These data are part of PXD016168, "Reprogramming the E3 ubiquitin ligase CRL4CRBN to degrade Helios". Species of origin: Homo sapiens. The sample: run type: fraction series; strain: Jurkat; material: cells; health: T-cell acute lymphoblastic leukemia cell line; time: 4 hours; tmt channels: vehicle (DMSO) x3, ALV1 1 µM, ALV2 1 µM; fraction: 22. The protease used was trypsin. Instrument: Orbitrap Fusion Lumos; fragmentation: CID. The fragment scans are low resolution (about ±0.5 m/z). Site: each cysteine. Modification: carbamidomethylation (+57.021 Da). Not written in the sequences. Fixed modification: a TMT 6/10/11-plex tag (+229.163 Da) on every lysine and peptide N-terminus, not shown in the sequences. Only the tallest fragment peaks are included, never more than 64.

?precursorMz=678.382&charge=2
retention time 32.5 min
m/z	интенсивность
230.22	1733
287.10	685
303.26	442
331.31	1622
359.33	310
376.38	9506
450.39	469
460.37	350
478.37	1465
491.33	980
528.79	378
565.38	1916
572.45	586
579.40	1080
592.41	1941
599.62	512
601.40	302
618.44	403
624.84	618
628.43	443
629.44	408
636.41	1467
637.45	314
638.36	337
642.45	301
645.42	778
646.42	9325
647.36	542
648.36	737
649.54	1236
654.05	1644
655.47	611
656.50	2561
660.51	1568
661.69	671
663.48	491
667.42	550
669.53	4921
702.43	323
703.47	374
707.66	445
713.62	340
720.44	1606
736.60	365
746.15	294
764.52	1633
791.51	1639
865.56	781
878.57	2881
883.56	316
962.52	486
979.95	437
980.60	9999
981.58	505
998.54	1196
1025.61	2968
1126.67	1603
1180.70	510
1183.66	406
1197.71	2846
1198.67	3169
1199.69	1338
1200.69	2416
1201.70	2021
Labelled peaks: 303.26 is a1; 331.31 is b1; 359.33 is y1-NH3; 376.38 is y1; 450.39 is a2; 460.37 is b2-H2O; 478.37 is b2; 491.33 is y2; 565.38 is b3; 592.41 is y3; 618.44 is b4-H2O; 636.41 is b4; 637.45 is b4 isotope; 669.53 is parent-H2O 2+; 702.43 is y4-H2O; 703.47 is y4-NH3; 720.44 is y4; 764.52 is b5; 791.51 is y5; 865.56 is b6; 878.57 is y6; 962.52 is b7-H2O; 980.60 is b7; 981.58 is b7 isotope; 1025.61 is y7
First choice: TFSAQTDK [firm, 99%]
Chemical formula: C54[13C]8H100N12[15N]2O19; Monoisotopic mass: 1354.7498 Da; Explained intensity: 52%; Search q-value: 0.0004; Protein match: Zinc finger and BTB domain-containing protein 1 (ZBTB1, Q9Y2K1); Organism: Homo sapiens; Precursor neutral mass: 1354.749 Da; Residues whose order the peaks leave open: none